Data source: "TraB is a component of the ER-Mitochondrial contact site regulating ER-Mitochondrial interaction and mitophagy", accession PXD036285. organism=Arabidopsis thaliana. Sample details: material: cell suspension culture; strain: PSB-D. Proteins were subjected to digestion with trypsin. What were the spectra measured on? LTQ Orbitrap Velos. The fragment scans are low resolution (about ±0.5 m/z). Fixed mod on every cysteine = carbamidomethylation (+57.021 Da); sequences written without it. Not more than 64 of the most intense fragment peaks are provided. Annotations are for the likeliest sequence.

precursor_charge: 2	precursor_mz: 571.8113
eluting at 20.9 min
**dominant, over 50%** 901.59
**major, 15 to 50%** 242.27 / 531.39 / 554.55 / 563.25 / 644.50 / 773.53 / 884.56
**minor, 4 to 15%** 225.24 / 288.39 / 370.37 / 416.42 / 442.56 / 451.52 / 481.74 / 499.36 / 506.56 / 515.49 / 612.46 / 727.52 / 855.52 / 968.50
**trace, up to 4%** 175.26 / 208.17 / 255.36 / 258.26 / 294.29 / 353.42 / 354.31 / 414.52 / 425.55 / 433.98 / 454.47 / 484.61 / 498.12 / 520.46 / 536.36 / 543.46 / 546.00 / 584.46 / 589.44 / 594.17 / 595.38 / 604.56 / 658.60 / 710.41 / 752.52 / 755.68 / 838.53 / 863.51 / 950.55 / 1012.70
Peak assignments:
y1 +R	175.26
y2 +L	288.39
y3 +Q	416.42
y4 +D	531.39
y5 +L	644.50
y6 +E	773.53
y7 +Q	901.59
y7²⁺	451.52
y8²⁺ +Q	515.49
b2 +LQ	242.27
b3 +Q	370.37
b4 +E	499.36
b5 +L	612.46
b6 +D	727.52
b7 +Q	855.52
b8 +L	968.50
y7-NH3	884.56
y7-H2O²⁺	442.56
y8-H2O²⁺	506.56
b2-NH3	225.24
b7-NH3	838.53
precursor-H2O²⁺	563.25
Rank 1: LQQELDQLR (99%)
Formula: C48H83N15O17; Calculated mass: 1141.6091 Da; Protein match: Vesicle-associated protein 1-2 (PVA12, Q9SHC8); Order taken from the database: none